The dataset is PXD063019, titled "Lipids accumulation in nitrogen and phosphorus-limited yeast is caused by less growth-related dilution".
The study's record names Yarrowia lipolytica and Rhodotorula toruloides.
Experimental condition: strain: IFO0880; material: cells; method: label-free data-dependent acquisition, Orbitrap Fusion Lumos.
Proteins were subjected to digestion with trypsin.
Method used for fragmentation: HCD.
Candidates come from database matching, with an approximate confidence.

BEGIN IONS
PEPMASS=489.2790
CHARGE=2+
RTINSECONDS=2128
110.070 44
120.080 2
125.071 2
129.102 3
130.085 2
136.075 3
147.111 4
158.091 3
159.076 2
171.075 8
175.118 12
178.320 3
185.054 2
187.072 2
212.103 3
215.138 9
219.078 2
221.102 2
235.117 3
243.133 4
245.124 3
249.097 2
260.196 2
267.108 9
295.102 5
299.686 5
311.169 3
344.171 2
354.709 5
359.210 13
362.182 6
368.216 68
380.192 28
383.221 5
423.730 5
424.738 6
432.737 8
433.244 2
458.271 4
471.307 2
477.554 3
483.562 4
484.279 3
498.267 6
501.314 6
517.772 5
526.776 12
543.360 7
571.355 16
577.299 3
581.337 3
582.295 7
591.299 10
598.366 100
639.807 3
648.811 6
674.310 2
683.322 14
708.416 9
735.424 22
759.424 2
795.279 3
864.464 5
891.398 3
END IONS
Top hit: IEHPNVLR - 99%
Calculated mass: 976.5454 Da | Precursor error: -2.0 ppm | Cleavage: one end was not made by the enzyme
Peak annotations: 110.070 -> Imm-H | 158.091 -> y(1)-NH3+ | 175.118 -> y(1)+ | 212.103 -> internal-PN | 215.138 -> a(2)+ | 235.117 -> internal-HP | 243.133 -> b(2)+ | 249.097 -> internal-EH-H2O | 267.108 -> internal-EH | 299.686 -> y(5)++ | 311.169 -> internal-PNV | 362.182 -> b(3)-H2O+ | 368.216 -> y(6)++ | 380.192 -> b(3)+ | 423.730 -> y(7)-H2O++ | 432.737 -> y(7)++ | 501.314 -> y(4)+ | 581.337 -> y(5)-NH3+ | 598.366 -> y(5)+ | 735.424 -> y(6)+ | 864.464 -> y(7)+